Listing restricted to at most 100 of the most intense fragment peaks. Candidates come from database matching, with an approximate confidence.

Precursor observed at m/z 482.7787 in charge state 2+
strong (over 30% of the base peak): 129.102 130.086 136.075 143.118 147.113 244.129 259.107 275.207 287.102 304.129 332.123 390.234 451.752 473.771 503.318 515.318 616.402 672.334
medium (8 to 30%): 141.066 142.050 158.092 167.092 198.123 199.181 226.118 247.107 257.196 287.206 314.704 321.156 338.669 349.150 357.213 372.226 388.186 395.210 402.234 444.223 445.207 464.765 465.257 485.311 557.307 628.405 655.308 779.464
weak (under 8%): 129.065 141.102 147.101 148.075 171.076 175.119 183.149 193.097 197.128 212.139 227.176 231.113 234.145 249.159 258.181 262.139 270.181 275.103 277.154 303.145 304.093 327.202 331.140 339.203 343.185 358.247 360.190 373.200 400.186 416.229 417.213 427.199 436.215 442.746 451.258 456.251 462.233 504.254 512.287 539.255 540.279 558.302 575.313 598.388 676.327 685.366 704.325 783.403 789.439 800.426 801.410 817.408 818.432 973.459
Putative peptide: (cam)-QYLLDKK
Conf.: 0.65
Not ruled out: anything else (confidence 0.35)
Matched peaks: 129.102 y1-H2O+, 130.086 y1-NH3+, 136.075 imm(Y), 147.113 y1+, 158.092 a1+, 199.181 int(LL-CO), 227.176 int(LL), 244.129 int(DK), 249.159 int(YL-CO), 257.196 y2-H2O+, 258.181 y2-NH3+, 275.207 y2+, 277.154 int(YL), 321.156 a2+, 331.140 b2-H2O+, 332.123 b2-NH3+, 349.150 b2+, 357.213 int(LDK), 372.226 y3-H2O+, 390.234 y3+, 444.223 b3-H2O+, 445.207 b3-NH3+, 462.233 b3+, 473.771 parent-H2O++, 485.311 y4-H2O+, 503.318 y4+, 557.307 b4-H2O+, 575.313 b4+, 598.388 y5-H2O+, 616.402 y5+, 672.334 b5-H2O+, 779.464 y6+, 800.426 b6-H2O+, 801.410 b6-NH3+, 818.432 b6+

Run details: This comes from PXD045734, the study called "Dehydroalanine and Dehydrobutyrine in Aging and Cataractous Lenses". In terms of species, the sample is from Homo sapiens. Sample details: material: lens fiber cells; extract: urea-insoluble fraction; lens region: outer nucleus. Protease used: trypsin. Run on Q Exactive, fragmented with HCD.